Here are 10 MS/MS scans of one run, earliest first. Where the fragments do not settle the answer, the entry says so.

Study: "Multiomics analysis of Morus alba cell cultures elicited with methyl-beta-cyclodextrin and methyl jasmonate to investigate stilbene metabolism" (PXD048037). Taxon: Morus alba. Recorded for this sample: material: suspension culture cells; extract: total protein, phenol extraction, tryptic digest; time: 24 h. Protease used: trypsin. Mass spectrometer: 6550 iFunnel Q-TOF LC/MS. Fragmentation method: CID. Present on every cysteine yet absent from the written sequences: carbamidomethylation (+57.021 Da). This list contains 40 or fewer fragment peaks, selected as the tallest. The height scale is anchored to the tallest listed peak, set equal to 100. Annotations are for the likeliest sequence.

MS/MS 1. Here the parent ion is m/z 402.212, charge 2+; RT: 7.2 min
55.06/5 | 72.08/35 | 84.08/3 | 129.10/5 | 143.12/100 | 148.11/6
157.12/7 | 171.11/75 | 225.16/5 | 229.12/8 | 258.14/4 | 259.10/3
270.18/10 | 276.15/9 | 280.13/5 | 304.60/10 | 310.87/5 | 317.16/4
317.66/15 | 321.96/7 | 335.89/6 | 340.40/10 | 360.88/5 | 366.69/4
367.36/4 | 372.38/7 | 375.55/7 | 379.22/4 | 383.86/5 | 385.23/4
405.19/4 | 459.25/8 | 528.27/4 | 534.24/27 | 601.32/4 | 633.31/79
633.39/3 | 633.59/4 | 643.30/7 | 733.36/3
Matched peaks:
72.08  imm(V)
129.10  y1-H2O
143.12  a2
171.11  b2
229.12  VE internal
258.14  y2-H2O
270.18  b3
276.15  y2
366.69  y6²⁺
528.27  b5
534.24  y4
633.31  y5
Peptide matches:
  AVVEEEK | favoured
Precursor neutral mass: 802.409 Da

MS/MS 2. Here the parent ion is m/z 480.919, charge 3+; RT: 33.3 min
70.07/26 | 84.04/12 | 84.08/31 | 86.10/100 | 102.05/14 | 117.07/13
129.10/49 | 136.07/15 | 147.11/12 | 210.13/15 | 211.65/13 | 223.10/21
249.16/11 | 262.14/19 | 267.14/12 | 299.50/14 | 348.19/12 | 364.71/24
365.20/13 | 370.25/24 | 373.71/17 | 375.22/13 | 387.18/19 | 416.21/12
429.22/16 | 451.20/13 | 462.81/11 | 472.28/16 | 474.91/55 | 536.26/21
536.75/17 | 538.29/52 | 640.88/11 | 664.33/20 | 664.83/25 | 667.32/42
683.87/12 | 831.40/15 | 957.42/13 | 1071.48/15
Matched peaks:
70.07  imm(P)
84.08  imm(K-NH3)
86.10  imm(L/I)
129.10  y1-H2O
136.07  imm(Y)
147.11  y1
262.14  y2
370.25  b3
375.22  y3
474.91  prec-H2O³⁺
536.26  y9²⁺
538.29  y4
664.33  y11²⁺
664.83  y11²⁺ M+1
667.32  y5
957.42  y8-NH3
Peptide matches:
  LKQPGSYEYLDK | secure
Modified residues: none
Monoisotopic mass: 1439.7296 Da
Precursor neutral mass: 1439.735 Da

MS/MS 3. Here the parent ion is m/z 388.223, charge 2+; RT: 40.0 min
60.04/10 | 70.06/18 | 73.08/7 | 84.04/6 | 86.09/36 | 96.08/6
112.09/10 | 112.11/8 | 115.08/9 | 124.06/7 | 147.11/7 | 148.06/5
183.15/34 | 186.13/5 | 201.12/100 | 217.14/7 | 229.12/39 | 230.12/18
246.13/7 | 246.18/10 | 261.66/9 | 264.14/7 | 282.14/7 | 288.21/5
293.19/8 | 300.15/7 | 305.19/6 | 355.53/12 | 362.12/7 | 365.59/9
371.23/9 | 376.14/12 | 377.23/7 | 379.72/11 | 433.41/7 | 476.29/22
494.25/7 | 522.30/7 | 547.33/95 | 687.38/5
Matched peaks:
86.09  imm(L/I)
201.12  a2
229.12  b2
246.18  y2
282.14  b3-H2O
300.15  b3
377.23  y3
476.29  y4
547.33  y5
Peptide matches:
  DLAVMVK | favoured
Precursor neutral mass: 774.431 Da

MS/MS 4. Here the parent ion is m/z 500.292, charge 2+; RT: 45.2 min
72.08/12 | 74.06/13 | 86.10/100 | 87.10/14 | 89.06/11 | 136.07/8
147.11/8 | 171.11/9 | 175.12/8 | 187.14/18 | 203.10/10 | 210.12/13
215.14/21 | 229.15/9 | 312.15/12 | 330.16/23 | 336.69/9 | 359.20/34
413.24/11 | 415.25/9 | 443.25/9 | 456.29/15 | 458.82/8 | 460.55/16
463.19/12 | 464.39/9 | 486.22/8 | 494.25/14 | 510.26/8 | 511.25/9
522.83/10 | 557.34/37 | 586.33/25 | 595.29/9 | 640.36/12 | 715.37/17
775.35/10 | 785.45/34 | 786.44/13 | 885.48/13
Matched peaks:
74.06  a1
86.10  imm(L/I)
175.12  y1
187.14  a2
215.14  b2
336.69  y6²⁺
415.25  a4
443.25  b4
456.29  y4
557.34  y5
785.45  y7
Peptide matches:
  TLLDTLAPR | probable
Modified residues: none
Monoisotopic mass: 998.5760 Da
Precursor neutral mass: 998.569 Da

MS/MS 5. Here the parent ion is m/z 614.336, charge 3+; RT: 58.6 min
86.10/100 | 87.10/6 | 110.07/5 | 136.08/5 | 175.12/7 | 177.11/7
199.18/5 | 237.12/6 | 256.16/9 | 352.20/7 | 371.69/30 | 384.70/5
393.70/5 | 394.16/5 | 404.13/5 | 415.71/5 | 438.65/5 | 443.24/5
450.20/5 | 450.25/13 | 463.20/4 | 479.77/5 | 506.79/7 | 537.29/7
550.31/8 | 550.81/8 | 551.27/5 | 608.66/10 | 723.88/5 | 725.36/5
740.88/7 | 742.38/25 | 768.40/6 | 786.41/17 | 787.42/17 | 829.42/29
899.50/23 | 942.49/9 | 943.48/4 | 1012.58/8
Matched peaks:
86.10  imm(L/I)
87.10  imm(L/I) M+1
110.07  imm(H)
136.08  imm(Y)
175.12  y1
352.20  b3
371.69  y6²⁺
384.70  b7-H2O²⁺
393.70  b7²⁺
450.25  b8²⁺
506.79  b9²⁺
550.31  b10²⁺
608.66  prec-NH3³⁺
725.36  y6-NH3
742.38  y6
768.40  b7-H2O
786.41  b7
829.42  y7
899.50  b8
942.49  y8
1012.58  b9
Peptide matches:
  LTHVYTAILSPNNELR | probable
Modified residues: none
Monoisotopic mass: 1839.9843 Da
Precursor neutral mass: 1839.986 Da

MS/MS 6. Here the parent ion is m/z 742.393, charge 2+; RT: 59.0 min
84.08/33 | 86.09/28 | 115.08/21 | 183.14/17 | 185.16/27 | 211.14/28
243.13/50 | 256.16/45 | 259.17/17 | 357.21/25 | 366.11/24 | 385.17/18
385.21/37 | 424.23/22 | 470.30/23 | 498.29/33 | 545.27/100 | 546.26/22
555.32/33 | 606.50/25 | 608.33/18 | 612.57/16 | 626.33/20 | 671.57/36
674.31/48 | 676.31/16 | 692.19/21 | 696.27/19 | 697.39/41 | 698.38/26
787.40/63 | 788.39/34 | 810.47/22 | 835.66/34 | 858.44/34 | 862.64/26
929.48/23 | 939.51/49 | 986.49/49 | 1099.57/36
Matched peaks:
86.09  imm(L/I)
243.13  LE internal
256.16  b3
357.21  a4
385.21  b4
470.30  a5
498.29  b5
545.27  y5
555.32  b6
608.33  b7-H2O
674.31  y6
697.39  b8
787.40  y7
810.47  b9
858.44  y8
929.48  y9
939.51  b10
986.49  y10
1099.57  y11
Peptide matches:
  AALELGAALEPGDTR | secure
Modified residues: none
Monoisotopic mass: 1482.7678 Da
Precursor neutral mass: 1482.771 Da

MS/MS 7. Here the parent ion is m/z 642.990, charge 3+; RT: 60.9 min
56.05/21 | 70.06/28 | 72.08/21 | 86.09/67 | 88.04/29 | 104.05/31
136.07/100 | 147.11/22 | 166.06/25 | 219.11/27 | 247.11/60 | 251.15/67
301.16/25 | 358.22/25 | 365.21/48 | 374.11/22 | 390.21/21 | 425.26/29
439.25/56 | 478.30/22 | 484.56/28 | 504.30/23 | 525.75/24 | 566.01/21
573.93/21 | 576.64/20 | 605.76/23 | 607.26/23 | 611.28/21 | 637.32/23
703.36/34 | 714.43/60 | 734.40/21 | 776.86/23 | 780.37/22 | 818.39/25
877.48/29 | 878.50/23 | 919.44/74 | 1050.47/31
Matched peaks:
70.06  imm(P)
72.08  imm(V)
86.09  imm(L/I)
88.04  imm(D)
104.05  imm(M)
136.07  imm(Y)
147.11  y1
251.15  b2
439.25  b8²⁺
504.30  b5
525.75  y10²⁺
637.32  prec-NH3³⁺
703.36  y7
714.43  b7
780.37  y15-H2O²⁺
818.39  y8
877.48  b8
919.44  y9
1050.47  y10
Peptide matches:
  IHVPGPLYMTDEEAAGVK | probable
Modified residues: none
Monoisotopic mass: 1925.9557 Da
Precursor neutral mass: 1925.948 Da

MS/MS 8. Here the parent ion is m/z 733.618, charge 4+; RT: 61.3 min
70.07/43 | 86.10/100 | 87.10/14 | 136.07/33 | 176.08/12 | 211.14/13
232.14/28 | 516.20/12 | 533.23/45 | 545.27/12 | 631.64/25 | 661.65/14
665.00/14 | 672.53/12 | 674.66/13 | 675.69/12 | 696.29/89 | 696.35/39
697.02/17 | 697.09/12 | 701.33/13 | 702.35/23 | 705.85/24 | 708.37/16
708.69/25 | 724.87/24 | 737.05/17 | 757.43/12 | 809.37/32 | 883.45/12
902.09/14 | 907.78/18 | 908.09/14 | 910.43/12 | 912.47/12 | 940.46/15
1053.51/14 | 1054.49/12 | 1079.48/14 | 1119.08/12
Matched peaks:
70.07  imm(P)
86.10  imm(L/I)
136.07  imm(Y)
211.14  b2
232.14  y2
516.20  y5-NH3
533.23  y5
696.29  y6
708.37  b22³⁺
757.43  b8
809.37  y7
907.78  y27³⁺
910.43  y8
1053.51  b22-NH3²⁺
1054.49  y10
1079.48  y21-NH3²⁺
Peptide matches:
  IPAGGYVVYGVAHQHTGGIGSTLYGEDGR | probable
Modified residues: none
Monoisotopic mass: 2930.4311 Da
Precursor neutral mass: 2930.443 Da

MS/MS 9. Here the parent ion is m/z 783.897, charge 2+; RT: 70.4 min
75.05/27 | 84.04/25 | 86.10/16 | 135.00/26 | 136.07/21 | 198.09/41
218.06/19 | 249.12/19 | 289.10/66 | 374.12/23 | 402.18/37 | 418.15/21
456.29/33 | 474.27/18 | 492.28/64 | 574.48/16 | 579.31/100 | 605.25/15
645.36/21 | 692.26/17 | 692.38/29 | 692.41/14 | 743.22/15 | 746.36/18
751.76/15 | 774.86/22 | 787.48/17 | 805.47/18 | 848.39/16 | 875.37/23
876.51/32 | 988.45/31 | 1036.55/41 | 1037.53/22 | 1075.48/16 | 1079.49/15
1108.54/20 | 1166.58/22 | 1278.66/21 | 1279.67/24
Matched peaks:
84.04  imm(E-H2O)
86.10  imm(L/I)
218.06  b2
249.12  TF internal
289.10  b3
402.18  b4
474.27  y4-H2O
492.28  y4
579.31  y5
692.41  y6
746.36  y13-H2O²⁺
774.86  prec-H2O²⁺
787.48  y7-H2O
805.47  y7
875.37  b8
876.51  y8
988.45  b9
1036.55  y9
1075.48  b10
1278.66  y11
1279.67  y11 M+1
Peptide matches:
  GCALECAILSPTFK | probable
Modified residues: only the fixed ones
Monoisotopic mass: 1565.7582 Da
Precursor neutral mass: 1565.779 Da

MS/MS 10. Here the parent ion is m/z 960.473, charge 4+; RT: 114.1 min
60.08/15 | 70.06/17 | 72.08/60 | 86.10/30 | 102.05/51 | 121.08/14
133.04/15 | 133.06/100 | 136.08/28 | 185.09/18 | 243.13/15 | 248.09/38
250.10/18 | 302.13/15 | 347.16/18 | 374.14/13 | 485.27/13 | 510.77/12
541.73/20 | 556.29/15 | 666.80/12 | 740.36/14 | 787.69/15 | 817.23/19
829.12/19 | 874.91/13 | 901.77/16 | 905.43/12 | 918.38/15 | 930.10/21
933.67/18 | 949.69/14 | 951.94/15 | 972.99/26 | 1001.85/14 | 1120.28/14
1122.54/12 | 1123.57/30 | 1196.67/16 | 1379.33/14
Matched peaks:
70.06  imm(P)
72.08  imm(V)
86.10  imm(L/I)
133.06  y1
136.08  imm(Y)
248.09  y2
302.13  b3
347.16  y3
1123.57  b23²⁺
Peptide matches:
  SDVPQGGLANVAATVMNLHGLEAPSNYETTLIEVVDN | uncertain
Precursor neutral mass: 3837.863 Da